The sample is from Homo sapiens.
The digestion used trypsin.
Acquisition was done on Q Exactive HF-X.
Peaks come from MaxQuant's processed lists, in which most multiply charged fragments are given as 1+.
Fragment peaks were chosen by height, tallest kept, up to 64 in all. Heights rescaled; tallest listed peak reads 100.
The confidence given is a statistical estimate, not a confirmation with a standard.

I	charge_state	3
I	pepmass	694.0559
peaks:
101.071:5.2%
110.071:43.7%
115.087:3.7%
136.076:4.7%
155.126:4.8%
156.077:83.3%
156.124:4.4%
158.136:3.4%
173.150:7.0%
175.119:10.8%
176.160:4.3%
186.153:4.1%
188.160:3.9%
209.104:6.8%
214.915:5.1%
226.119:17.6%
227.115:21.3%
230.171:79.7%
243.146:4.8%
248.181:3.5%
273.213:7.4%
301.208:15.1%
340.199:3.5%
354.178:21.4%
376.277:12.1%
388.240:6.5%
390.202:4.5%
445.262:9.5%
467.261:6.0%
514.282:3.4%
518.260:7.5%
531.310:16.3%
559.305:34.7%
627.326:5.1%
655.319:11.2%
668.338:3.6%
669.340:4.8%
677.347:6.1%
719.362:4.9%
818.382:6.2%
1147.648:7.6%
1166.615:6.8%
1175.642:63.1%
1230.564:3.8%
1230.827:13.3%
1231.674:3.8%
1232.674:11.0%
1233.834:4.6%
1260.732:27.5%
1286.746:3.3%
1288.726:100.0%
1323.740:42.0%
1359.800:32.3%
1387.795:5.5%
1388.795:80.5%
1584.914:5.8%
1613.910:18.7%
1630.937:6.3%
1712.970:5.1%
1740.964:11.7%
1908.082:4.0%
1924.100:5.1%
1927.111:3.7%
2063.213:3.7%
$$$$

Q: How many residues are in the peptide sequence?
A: A total of 14 residues.

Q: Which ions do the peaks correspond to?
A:
Imm-Q 101.071
Imm-H 110.071
Imm-Y 136.076
y_1 156.077
y_2-H2O 209.104
y_4-NH3²⁺ 226.119
y_2 227.115
intact tag 230.171
y_3 340.199
internal PQQ 354.178
b_1 390.202
internal PQQL 467.261
b_3 518.260
a_4 627.326
b_4 655.319
b_5 818.382
a_6 1147.648
b_6 1175.642
a_7 1260.732
b_7 1288.726
a_8 1359.800
b_8 1387.795
a_11 1712.970
b_11 1740.964

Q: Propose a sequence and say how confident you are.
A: [TMT6plex]-C[Carbamidomethyl]GAHYK[TMT6plex]LVPQQLAH (prob. 99%)

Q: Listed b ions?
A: b1, b3, b4, b5, b6, b7, b8 and b11.